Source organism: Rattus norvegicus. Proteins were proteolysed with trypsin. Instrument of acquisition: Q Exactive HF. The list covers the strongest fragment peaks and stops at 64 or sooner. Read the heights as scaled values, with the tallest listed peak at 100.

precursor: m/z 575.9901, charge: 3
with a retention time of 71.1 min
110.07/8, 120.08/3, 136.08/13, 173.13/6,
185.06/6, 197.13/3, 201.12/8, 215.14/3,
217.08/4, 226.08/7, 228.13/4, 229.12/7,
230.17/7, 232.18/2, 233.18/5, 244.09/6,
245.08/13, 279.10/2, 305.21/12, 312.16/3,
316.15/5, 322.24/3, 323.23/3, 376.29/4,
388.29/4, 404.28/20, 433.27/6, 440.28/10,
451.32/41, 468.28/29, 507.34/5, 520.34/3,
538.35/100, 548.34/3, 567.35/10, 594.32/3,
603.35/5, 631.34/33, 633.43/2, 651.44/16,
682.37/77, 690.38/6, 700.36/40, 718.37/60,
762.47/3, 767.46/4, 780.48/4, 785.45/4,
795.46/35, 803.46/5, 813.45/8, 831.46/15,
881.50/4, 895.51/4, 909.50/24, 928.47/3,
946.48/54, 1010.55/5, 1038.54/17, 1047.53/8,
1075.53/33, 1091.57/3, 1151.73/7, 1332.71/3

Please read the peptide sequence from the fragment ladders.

From precursor m/z 575.9901 and charge 3+, the neutral mass comes to 1724.948 Da.

y ions read from the C-terminal end; the starting point is water plus a proton (19.018):
y1 451.32: +432.30 = K(+304.21)
y2 538.35: +87.03 = S
y3 651.44: +113.09 = L/I
y4 780.48: +129.04 = E
y5 895.51: +115.03 = D
What remains between the final y ion and the whole peptide (MH+)? 830.45 = a stretch that the mass alone does not identify

The b-ion series, read from the N-terminus, with a start of 1.007 (one proton):
b1 468.28: +467.27 = Y with the terminal +304.21
b2 631.34: +163.06 = Y
b3 718.37: +87.03 = S
b4 831.46: +113.09 = L/I
b5 946.48: +115.02 = D
b6 1075.53: +129.05 = E
The whole peptide (MH+ - H2O) lies 632.42 above the last b ion, matching a stretch that the mass alone does not identify

We match the spectrum to (+304.21)-YYSLDELSK(+304.21), calculated mass 1724.948 Da. The ladders do not distinguish L from I.

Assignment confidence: almost certain, 99%
Peak annotations: 451.32: y1 | 538.35: y2 | 651.44: y3 | 780.48: y4 | 895.51: y5 | 468.28: b1 | 631.34: b2 | 718.37: b3 | 831.46: b4 | 946.48: b5 | 1075.53: b6 | 520.34: y2-H2O | 633.43: y3-H2O | 762.47: y4-H2O | 700.36: b3-H2O | 813.45: b4-H2O | 928.47: b5-H2O | 440.28: a1 | 603.35: a2 | 690.38: a3 | 803.46: a4 | 1047.53: a6 | 173.13: int. SL-CO | 201.12: int. SL | 217.08: int. DE-CO | 229.12: int. LD | 245.08: int. DE | 316.15: int. SLD | 136.08: imm. Y | 305.21: tag ion